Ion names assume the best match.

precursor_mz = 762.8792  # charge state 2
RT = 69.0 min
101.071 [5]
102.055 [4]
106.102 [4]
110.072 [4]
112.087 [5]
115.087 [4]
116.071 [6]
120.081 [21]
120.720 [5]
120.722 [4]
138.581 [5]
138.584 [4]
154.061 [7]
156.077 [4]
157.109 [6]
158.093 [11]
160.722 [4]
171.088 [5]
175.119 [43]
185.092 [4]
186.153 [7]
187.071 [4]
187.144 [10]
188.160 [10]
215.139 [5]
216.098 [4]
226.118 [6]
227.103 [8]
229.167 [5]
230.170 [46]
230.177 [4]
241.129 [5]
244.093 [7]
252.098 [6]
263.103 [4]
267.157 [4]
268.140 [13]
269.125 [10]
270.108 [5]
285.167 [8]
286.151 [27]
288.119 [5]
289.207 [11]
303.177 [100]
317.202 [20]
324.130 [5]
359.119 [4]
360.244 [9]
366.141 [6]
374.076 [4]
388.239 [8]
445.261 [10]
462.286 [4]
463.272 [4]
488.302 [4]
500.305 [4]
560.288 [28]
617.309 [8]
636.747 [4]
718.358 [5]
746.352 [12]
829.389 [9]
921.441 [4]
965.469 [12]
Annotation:
101.071	imm Q
102.055	imm E
112.087	imm R-NH3
120.081	imm F
157.109	y1-H2O
158.093	y1-NH3
175.119	y1
187.071	int. GE
187.144	int. TL-CO
215.139	int. TL
216.098	int. DQ-CO
230.170	tag ion
244.093	int. DQ
263.103	int. FD
270.108	int. GET-H2O
285.167	y2-H2O
286.151	y2-NH3
288.119	int. GET
289.207	a1
303.177	y2
317.202	b1
359.119	int. GN[Deamidated]GE
360.244	a2
388.239	b2
445.261	b3
560.288	b4
617.309	b5
718.358	a6
746.352	b6
829.389	b7-H2O
965.469	y8
Sequence: [TMT6plex]-SAGN[Deamidated]GETLFDQR
Certainty: 0.99
Mods: a TMT 6/10/11-plex tag on the N-terminus and deamidation on N4
Molecular formula: C61[13C]4H102N17[15N]O24
Calculated monoisotopic mass: 1523.7419 Da
Explained intensity: 72%
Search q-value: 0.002
Species: Drosophila melanogaster

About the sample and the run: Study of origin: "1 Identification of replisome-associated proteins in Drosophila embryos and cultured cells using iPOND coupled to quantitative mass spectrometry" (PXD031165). Origin (species): Drosophila melanogaster. Recorded for this sample: material: whole embryos; time: 3-5 h after egg laying (post-MZT); extract: iPOND streptavidin pull-down of EdU-labelled nascent chromatin; multiplexed conditions: EdU pulse and thymidine chase replicates. The proteins underwent trypsin digestion. The data were collected using HCD fragmentation.